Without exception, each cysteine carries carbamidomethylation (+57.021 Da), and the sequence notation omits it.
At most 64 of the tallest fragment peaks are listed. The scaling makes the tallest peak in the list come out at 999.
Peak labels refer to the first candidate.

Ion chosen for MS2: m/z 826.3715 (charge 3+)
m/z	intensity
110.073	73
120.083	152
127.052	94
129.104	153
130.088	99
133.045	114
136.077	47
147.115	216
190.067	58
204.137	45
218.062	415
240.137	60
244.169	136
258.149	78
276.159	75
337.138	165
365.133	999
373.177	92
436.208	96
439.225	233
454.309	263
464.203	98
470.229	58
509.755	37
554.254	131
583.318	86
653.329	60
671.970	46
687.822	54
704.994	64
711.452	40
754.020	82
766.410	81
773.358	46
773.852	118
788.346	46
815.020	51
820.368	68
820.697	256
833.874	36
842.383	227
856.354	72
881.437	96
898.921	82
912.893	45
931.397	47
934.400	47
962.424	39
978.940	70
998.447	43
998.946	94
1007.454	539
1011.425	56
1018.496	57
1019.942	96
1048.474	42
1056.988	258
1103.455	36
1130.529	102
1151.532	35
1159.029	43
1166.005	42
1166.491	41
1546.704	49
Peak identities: 147.115 = y1 +K; 276.159 = y2 +E; 439.225 = y3 +Y; 554.254 = y4 +D; 653.329 = y5 +V; 766.410 = y6 +L; 881.437 = y7 +D; 1018.496 = y8 +H; 509.755 = y8++; 687.822 = y11++ +NQN; 1546.704 = y13 +GD; 773.852 = y13++; 842.383 = y14++ +H; 898.921 = y15++ +I; 978.940 = y16++ +C; 1007.454 = y17++ +G; 1056.988 = y18++ +V; 704.994 = y18+++; 1130.529 = y19++ +F; 754.020 = y19+++; 1159.029 = y20++ +G; 218.062 = b2 +CG; 365.133 = b3 +F; 464.203 = b4 +V; 931.397 = b8; 1103.455 = b10 +GD; 856.354 = b15++; 912.893 = b16++ +L; 962.424 = b17++ +V; 1019.942 = b18++ +D; 1166.005 = b20++ +YE; 129.104 = y1-H2O; 130.088 = y1-NH3; 258.149 = y2-H2O; 833.874 = y14-NH3++; 998.447 = y17-H2O++; 998.946 = y17-NH3++; 1048.474 = y18-NH3++; 1011.425 = b18-NH3++; 133.045 = a1; 190.067 = a2; 337.138 = a3; 436.208 = a4; 820.368 = parent-H2O+++; 820.697 = parent-NH3+++; 110.073 = H immonium; 120.083 = F immonium; 136.077 = Y immonium
Best match: CGFVGCIHGDNQNHDLVDYEK
Estimated confidence: 0.99
Mods: only the fixed ones
Molecular formula: C104H153N31O36S2
Precursor mass error: +15.8 ppm
Backbone bonds with an ion: 17 of 20
Stretches of unproven order: G9-D10, N11-N13

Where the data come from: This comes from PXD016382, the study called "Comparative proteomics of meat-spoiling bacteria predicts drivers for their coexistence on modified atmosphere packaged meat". Digestion: trypsin. The measurements used Q Exactive HF-X as the mass spectrometer and HCD for fragmentation.